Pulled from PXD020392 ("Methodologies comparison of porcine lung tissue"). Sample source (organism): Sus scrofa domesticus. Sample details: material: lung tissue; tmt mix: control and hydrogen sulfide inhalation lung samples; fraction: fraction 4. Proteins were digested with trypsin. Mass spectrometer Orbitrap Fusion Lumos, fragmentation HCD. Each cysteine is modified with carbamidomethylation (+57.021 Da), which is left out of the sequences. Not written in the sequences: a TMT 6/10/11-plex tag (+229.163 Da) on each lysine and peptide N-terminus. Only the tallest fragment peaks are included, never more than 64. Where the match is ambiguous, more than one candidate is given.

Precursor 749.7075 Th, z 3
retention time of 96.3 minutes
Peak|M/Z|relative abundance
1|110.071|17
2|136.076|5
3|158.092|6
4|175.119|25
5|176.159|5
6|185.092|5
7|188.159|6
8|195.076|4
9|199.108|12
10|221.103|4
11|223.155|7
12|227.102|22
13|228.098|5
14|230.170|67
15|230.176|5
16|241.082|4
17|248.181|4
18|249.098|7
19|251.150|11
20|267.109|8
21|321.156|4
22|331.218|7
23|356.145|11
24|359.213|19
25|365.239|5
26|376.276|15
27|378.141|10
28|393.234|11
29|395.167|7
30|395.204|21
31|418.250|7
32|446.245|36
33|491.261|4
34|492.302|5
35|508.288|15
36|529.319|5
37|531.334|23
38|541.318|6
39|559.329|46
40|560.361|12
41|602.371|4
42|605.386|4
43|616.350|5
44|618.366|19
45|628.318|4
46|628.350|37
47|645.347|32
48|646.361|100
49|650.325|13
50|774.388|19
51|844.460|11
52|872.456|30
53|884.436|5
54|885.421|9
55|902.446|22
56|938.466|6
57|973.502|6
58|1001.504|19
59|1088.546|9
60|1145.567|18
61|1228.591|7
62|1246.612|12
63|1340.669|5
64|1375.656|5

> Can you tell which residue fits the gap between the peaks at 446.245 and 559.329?
The residue matching the gap of 113.084 is leucine or isoleucine (L/I), residue mass 113.084.

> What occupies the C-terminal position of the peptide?
The residue is arginine (R).

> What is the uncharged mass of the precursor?
2246.101 Da. Working: subtract the proton mass 1.00728 from the m/z, then multiply by 3.

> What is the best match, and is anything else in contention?
ESLSPEETGSVQEHLGYR - 0.99

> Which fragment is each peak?
646.36 is b4, 230.17 is whole tag, 559.33 is b3, 628.35 is b4-18, 446.25 is b2, 645.35 is y5, 872.46 is b6, 175.12 is y1, 531.33 is a3, 227.10 is int. PE, 902.45 is y7, 395.20 is y3, 618.37 is a4, 359.21 is b1, 1001.50 is b7, 774.39 is y6, 1145.57 is y10, 110.07 is H immonium, 508.29 is y4, 199.11 is int. PE-28, 356.15 is int. PEE, 844.46 is a6, 251.15 is int. HL, 885.42 is y7-17, 1088.55 is y9, 267.11 is int. EH, 223.16 is int. HL-28, 418.25 is a2, 331.22 is a1, 395.17 is int. QEH, 249.10 is int. EH-18, 1228.59 is b10-18, 158.09 is y1-17, 541.32 is b3-18, 973.50 is a7, 136.08 is Y immonium, 884.44 is y7-18, 185.09 is int. SP, 1375.66 is y12, 321.16 is y2-17, 628.32 is y5-17, 491.26 is y4-17

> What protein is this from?
Anamorsin (CIAPIN1, A0A0B8RZN7), residues 133 to 150.

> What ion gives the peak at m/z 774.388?
The peak at m/z 774.388 is y6: the last 6 residues (EHLGYR), charge 1+.